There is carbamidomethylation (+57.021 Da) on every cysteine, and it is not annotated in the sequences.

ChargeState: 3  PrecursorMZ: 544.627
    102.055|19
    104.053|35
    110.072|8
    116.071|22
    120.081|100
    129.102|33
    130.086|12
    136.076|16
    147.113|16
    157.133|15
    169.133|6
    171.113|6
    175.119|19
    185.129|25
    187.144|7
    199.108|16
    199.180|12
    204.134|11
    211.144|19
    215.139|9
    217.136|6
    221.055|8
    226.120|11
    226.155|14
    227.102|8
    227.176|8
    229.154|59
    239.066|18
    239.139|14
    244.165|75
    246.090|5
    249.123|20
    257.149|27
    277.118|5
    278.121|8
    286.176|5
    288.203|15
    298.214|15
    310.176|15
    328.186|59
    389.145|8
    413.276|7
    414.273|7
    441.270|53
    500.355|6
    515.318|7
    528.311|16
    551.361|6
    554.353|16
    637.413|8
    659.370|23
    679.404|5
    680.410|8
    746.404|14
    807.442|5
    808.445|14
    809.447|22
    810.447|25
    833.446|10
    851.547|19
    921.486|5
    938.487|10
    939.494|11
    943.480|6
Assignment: [Acetyl]-TIALIMNSSGSTGLPK (probable)
PTMs: acetylation on the N-terminus
Theoretical neutral mass: 1630.8600 Da
Matched intensity: 55%
Cleavages seen: 10 of 15
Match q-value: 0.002
Fragment assignments: 104.05 = immonium M; 116.07 = a1+; 129.10 = y1-H2O+; 130.09 = y1-NH3+; 147.11 = y1+; 157.13 = int IA-CO; 171.11 = int GL; 185.13 = int IA; 199.18 = int LI-CO; 211.14 = int LP; 226.16 = y2-H2O+; 227.18 = int LI; 229.15 = a2+; 239.14 = b2-H2O+; 244.17 = y2+; 246.09 = int MN; 257.15 = b2+; 298.21 = int IAL; 310.18 = b3-H2O+; 328.19 = b3+; 413.28 = a4+; 414.27 = y4+; 441.27 = b4+; 515.32 = y5+; 554.35 = b5+; 659.37 = y7+; 746.40 = y8+

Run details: The digesting enzyme was trypsin. Note that the data were acquired on Q Exactive with HCD fragmentation.